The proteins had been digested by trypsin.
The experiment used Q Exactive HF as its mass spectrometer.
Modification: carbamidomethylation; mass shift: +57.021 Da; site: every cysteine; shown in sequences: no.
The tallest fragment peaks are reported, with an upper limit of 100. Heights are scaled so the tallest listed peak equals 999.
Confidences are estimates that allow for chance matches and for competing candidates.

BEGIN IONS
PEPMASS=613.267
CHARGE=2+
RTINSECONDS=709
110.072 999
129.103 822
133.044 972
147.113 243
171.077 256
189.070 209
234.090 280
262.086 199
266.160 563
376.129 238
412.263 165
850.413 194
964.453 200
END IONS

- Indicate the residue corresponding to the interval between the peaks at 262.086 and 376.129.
  The residue mass of asparagine (N) is 114.043, which matches the gap of 114.043.

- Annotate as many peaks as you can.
  y1 +K at 147.113 | y3 +HK at 412.263 | y6 +MCF at 850.413 | y7 +N at 964.453 | b2 +CT at 262.086 | b3 +N at 376.129 | y1-H2O at 129.103 | a1 at 133.044 | a2 at 234.090 | internal-HK at 266.160 | immonium H at 110.072

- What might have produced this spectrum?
  CTNMCFHKK, very high